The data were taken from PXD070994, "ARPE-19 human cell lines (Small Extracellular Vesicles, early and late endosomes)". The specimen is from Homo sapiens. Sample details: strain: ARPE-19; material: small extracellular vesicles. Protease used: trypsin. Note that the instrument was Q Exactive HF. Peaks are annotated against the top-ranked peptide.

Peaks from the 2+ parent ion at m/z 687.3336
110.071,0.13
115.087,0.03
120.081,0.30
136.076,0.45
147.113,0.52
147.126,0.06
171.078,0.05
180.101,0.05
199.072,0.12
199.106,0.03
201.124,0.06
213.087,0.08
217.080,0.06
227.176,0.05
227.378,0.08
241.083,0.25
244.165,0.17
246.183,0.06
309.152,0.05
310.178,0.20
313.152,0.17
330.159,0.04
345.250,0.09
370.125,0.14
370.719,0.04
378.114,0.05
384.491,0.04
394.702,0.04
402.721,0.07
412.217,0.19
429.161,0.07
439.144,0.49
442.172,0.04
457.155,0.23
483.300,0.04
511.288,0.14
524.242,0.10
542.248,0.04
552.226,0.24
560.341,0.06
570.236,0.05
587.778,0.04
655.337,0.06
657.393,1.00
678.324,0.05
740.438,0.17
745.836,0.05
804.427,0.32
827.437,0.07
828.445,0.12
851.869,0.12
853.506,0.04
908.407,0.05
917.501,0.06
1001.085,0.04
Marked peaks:
147.113,y1 +K
246.183,y2 +V
345.250,y3 +V
560.341,y5 +SQ
657.393,y6 +P
804.427,y7 +M[Oxidation]
402.721,y7++
917.501,y8 +L
241.083,b2 +[Gln->pyro-Glu]-QE
370.125,b3 +E
457.155,b4 +S
570.236,b5 +L
370.719,y7-CH4SO++
439.144,b4-H2O
552.226,b5-H2O
213.087,a2
429.161,a4
542.248,a5
655.337,parent-CH4SO++
678.324,parent-H2O++
199.072,ES-H2O internal
201.124,SL internal
217.080,ES internal
313.152,PSQ internal
412.217,PSQV internal
511.288,PSQVV internal
Leading candidate: [Gln->pyro-Glu]-QEESLM[Oxidation]PSQVVK (99%)
Elemental formula: C58H96N14O22S | Bonds covered: 9 of 11 | Protein match: EH domain-containing protein 1 (EHD1, Q9H4M9) | Protein positions: 399-410 | Species: Homo sapiens | Residues the ladder does not order: Q1-E2, S8-Q9